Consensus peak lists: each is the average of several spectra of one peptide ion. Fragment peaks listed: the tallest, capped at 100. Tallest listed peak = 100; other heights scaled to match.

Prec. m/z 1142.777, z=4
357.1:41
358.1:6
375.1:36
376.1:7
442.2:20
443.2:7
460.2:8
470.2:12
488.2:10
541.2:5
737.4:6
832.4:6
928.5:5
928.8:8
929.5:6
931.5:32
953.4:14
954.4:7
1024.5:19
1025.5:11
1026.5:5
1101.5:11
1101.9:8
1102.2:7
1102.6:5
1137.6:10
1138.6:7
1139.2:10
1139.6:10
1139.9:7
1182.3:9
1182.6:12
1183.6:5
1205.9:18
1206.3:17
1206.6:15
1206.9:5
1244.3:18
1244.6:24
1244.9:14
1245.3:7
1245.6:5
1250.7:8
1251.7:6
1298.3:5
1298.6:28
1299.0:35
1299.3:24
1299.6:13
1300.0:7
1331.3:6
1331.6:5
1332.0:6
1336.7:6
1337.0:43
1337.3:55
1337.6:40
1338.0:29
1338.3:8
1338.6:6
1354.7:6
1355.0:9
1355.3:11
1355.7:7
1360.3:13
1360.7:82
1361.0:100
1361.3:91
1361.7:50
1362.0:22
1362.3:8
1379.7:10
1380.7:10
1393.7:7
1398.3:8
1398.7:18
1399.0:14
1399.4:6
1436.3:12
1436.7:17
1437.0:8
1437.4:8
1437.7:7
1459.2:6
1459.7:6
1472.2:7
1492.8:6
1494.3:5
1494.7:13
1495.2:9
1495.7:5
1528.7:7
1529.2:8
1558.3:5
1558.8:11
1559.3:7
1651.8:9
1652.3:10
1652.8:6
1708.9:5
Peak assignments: 460.2 y4; 1380.7 y12; 1393.7 y23²⁺; 1459.2 y24²⁺; 1494.7 y25²⁺; 1558.8 y26²⁺; 1101.5 y27³⁺; 1139.6 y28³⁺; 1244.6 y31³⁺; 1299.0 y32³⁺; 1337.3 y33³⁺; 1361.0 y34³⁺; 1436.7 y36³⁺; 953.4 b8; 1024.5 b9; 442.2 y4-H2O; 1529.2 b25-H2O²⁺; 1182.3 b29³⁺ or y29³⁺; 1205.9 b30³⁺ or y30³⁺; 1651.8 y27²⁺ or b14
Peptide call: EMN[Deamidated]IADYDAELWQAMEQEKVRQEEHIELIASEN[Deamidated]YTSPR (prob. 65%); EMNIADYDAELWQ[Deamidated]AMEQEKVRQEEHIELIASEN[Deamidated]YTSPR (prob. 10%); EMNIADYDAELWQ[Deamidated]AMEQ[Deamidated]EKVRQEEHIELIASENYTSPR (prob. 5%); EMNIADYDAELWQ[Deamidated]AMEQEKVRQ[Deamidated]EEHIELIASENYTSPR (prob. 5%)
Positional isomers that this scan does not fully resolve.
From protein: Serine hydroxymethyltransferase (glyA, P0A825)

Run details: Origin (species): Escherichia coli. MS2 fragmentation method: HCD. Expect fragment mass errors of up to 0.5 m/z.